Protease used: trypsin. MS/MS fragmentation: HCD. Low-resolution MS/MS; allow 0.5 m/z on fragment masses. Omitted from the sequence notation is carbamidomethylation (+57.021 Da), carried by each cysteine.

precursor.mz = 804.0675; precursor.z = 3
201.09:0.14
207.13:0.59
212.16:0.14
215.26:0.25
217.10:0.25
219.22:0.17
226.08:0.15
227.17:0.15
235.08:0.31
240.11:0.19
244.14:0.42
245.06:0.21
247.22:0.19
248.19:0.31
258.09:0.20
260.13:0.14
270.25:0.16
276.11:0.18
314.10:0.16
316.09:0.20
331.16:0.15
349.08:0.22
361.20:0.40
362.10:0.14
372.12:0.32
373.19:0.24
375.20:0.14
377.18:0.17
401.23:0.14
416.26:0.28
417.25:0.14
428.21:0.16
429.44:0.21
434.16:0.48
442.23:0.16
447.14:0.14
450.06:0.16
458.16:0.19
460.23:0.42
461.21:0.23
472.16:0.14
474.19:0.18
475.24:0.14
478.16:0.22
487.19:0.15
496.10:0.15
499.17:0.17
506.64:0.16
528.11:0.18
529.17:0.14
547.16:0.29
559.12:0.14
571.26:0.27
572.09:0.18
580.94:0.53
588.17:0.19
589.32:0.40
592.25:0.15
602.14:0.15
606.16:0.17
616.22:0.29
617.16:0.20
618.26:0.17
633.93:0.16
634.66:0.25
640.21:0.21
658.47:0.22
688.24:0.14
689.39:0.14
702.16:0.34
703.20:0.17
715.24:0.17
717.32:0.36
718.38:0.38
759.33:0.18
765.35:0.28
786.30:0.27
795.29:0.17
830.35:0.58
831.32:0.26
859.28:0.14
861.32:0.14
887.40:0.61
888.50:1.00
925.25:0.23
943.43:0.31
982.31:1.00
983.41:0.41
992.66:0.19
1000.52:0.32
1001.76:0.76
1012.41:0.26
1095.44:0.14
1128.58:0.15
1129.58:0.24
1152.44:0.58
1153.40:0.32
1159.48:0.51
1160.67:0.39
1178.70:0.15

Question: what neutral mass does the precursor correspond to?
2409.181 Da, calculated as (m/z − 1.00728) × 3.

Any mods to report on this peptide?
None to report.

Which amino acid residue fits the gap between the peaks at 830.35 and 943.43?
The spacing comes out at 113.08. That corresponds to leucine or isoleucine (L/I), residue mass 113.08.

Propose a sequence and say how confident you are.
KLGTSDLDISEVGLGCMSLGTEK
Est. probability: 99%

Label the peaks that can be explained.
276.11 -> y2 +EK | 377.18 -> y3 +T | 434.16 -> y4 +G | 547.16 -> y5 +L | 765.35 -> y7 +MS | 925.25 -> y8 +C | 982.31 -> y9 +G | 1095.44 -> y10 +L | 1152.44 -> y11 +G | 487.19 -> b5 | 244.14 -> b5++ | 830.35 -> b8 +DLD | 943.43 -> b9 +I | 472.16 -> b9++ | 1159.48 -> b11 +SE | 658.47 -> b13++ +VG | 258.09 -> y2-H2O | 616.22 -> y6-H2O | 1012.41 -> b10-H2O | 715.24 -> b7 or b14++ | 831.32 -> b8 isotope | 983.41 -> y9 isotope | 1153.40 -> y11 isotope | 1160.67 -> b11 isotope